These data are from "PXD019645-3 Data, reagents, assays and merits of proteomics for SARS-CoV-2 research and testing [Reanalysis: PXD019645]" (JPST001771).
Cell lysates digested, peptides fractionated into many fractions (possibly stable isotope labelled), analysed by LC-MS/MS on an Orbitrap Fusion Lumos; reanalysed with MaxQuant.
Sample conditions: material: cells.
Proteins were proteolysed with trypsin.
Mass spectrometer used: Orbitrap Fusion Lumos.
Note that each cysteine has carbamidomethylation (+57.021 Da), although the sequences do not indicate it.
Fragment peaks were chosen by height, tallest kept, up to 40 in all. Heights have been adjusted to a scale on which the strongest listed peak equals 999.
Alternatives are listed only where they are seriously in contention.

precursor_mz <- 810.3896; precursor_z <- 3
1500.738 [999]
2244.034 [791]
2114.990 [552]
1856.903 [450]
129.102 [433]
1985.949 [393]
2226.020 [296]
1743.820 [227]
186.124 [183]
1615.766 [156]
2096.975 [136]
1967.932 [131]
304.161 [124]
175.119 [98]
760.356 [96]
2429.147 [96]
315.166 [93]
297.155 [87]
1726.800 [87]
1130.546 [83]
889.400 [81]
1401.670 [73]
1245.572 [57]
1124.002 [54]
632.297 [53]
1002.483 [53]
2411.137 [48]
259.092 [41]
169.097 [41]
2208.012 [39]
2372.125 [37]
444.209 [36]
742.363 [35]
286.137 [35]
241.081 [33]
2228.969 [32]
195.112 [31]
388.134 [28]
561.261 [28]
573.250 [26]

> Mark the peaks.
  175.12 y1
  304.16 y2
  561.26 y4
  632.30 y5
  760.36 y6
  889.40 y7
  1002.48 y8
  1130.55 y9
  1245.57 y10
  1401.67 y11
  1500.74 y12
  1615.77 y13
  1743.82 y14
  1856.90 y15
  1985.95 y16
  2114.99 y17
  2244.03 y18
  2372.13 y19
  186.12 b2
  315.17 b3
  444.21 b4
  573.25 b5
  742.36 y12-NH3 2+
  1726.80 y14-NH3
  1967.93 y16-H2O
  2096.98 y17-H2O
  2226.02 y18-H2O
  169.10 b2-NH3
  297.16 b3-H2O
  2429.15 prec
  241.08 internal-EE-H2O
  259.09 internal-EE
  388.13 internal-EEE

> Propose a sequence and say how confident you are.
GKEEELQDVRDQLEQAQEER, 99%

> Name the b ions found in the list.
b2, b3, b4 and b5.

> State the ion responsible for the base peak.
The annotation at m/z 1500.738 is y12, which stands for the last 12 residues (VRDQLEQAQEER), charge 1+.